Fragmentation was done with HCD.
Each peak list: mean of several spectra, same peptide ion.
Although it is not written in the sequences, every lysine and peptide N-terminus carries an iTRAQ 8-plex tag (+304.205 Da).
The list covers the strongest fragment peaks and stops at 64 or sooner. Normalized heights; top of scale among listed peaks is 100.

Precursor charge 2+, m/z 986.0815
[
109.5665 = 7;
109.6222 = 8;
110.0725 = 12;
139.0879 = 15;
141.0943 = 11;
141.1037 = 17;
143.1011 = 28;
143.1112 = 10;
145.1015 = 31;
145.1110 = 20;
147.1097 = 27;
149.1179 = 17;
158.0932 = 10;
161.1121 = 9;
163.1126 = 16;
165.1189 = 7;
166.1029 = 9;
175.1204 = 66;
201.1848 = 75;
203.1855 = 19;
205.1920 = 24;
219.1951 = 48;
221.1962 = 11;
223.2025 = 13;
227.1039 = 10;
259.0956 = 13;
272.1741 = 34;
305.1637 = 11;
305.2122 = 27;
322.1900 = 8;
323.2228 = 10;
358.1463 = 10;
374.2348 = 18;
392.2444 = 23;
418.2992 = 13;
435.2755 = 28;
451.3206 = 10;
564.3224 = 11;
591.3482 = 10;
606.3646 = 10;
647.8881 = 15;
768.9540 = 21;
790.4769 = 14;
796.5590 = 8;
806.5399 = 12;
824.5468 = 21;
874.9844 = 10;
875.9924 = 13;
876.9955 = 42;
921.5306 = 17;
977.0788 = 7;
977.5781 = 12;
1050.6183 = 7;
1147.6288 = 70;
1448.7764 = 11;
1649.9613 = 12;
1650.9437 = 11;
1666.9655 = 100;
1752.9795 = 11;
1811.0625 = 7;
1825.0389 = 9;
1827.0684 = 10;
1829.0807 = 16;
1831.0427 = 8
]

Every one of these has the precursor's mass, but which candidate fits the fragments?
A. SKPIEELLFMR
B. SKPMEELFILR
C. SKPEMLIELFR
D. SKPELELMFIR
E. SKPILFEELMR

C, peptide SKPEMLIELFR. Matched fragment ions of the b and y series: 5 for A, 6 for B, 13 for C, 9 for D and 5 for E.

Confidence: 0.99
Ion assignments:
| m/z | ion |
|---|---|
| 158.09 | y1-NH3 |
| 175.12 | y1 |
| 305.16 | y2-NH3 |
| 305.21 | tag ion |
| 322.19 | y2 |
| 358.15 | internal-PEM |
| 392.24 | b1 |
| 435.28 | y3 |
| 564.32 | y4 |
| 591.35 | b5^2 |
| 647.89 | b6^2 |
| 768.95 | b8^2 |
| 790.48 | y6 |
| 796.56 | a2 |
| 806.54 | b2-H2O |
| 824.55 | b2 |
| 921.53 | y7 |
| 977.08 | precursor-H2O^2 |
| 977.58 | precursor-NH3^2 |
| 1147.63 | y9 |
| 1649.96 | b9 |
| 1650.94 | b9 iso1 |